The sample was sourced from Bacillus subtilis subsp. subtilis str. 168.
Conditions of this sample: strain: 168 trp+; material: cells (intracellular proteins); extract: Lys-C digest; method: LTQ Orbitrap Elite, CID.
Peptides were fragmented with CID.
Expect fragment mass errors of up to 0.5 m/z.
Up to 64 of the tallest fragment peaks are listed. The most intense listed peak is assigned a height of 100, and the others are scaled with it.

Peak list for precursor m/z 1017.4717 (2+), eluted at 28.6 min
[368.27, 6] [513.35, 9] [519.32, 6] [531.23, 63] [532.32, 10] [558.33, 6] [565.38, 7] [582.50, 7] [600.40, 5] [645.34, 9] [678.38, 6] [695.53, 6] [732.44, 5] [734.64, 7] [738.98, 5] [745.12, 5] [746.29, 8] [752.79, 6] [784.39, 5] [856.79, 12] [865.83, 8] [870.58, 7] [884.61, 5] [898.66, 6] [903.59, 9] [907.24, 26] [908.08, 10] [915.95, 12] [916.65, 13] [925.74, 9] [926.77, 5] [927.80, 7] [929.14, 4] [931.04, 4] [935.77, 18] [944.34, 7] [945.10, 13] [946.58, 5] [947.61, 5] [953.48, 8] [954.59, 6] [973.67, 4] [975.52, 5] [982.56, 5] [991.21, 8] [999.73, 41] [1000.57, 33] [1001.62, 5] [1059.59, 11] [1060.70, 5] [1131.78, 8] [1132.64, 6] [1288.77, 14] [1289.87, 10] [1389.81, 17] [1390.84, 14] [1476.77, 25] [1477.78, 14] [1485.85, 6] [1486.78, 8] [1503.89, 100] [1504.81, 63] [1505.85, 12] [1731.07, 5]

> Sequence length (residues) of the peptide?
Residue count: 18.

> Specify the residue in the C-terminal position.
Residue: glutamine (Q).

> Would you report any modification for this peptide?
No.

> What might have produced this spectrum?
LAEEDPTFRTQTNPETGQ
Match confidence: confident, 99%

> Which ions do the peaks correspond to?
[(1503.89, "b13"), (531.23, "y5"), (1504.81, "b13 isotope"), (1476.77, "y13"), (1389.81, "b12"), (1288.77, "b11"), (1390.84, "b12 isotope"), (1477.78, "y13 isotope"), (915.95, "b16^2+"), (1059.59, "b9"), (532.32, "y5 isotope"), (1289.87, "b11 isotope"), (903.59, "b8"), (513.35, "y5-18"), (925.74, "y16^2+"), (645.34, "y6"), (746.29, "y7"), (1486.78, "b13-17"), (1131.78, "y10"), (695.53, "b12^2+"), (558.33, "b5"), (1485.85, "b13-18"), (975.52, "y9"), (1060.70, "b9 isotope"), (738.98, "y13^2+")]

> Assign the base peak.
m/z 1503.89, ion b13, the first 13 residues (LAEEDPTFRTQTN), charge 1+.